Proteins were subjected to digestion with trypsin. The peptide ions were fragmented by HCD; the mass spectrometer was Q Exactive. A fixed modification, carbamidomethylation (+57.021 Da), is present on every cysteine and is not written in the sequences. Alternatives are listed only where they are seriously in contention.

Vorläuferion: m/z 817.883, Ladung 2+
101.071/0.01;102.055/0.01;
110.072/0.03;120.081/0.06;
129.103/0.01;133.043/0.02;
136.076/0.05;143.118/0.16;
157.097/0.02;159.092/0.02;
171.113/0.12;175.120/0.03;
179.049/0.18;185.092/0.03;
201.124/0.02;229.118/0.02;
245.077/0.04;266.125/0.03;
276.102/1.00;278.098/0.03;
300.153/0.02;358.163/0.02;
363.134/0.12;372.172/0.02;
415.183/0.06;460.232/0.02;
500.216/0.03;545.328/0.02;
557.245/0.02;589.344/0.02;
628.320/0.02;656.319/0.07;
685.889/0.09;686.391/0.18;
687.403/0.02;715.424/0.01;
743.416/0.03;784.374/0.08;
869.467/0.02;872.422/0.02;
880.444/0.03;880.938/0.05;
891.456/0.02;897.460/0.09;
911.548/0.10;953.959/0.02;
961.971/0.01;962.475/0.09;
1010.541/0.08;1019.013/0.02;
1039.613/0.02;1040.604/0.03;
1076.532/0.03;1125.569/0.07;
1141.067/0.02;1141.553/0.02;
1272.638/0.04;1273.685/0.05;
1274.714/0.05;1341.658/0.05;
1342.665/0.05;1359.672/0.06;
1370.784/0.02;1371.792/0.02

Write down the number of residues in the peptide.
It contains 14 residues.

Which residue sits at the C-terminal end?
Cysteine [C].

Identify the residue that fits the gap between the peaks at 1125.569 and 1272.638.
The peaks are 147.069 apart, matching phenylalanine (F) with residue mass 147.068.

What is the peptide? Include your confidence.
FSHQGVQLIDFSPC [confident]

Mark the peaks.
101.071 = imm Q | 110.072 = imm H | 120.081 = imm F | 129.103 = internal GV-CO | 133.043 = imm C(cam) | 157.097 = internal GV | 179.049 = y1 | 185.092 = internal SP | 201.124 = internal ID-CO | 229.118 = internal ID | 266.125 = internal HQ | 276.102 = y2 | 363.134 = y3 | 557.245 = b5 | 628.320 = a6 | 656.319 = b6 | 784.374 = b7 | 869.467 = a8 | 897.460 = b8 | 1010.541 = b9 | 1125.569 = b10 | 1272.638 = b11 | 1341.658 = b12-H2O | 1342.665 = b12-H2O M+1 | 1359.672 = b12

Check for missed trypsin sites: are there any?
No missed cleavages.

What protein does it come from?
Eukaryotic translation initiation factor 3 subunit B (EIF3B, P55884, Homo sapiens), residues 371 to 384 (other genes whose proteins hold it: 9).

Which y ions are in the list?
y1, y2 and y3.

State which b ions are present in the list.
b5, b6, b7, b8, b9, b10, b11 and b12.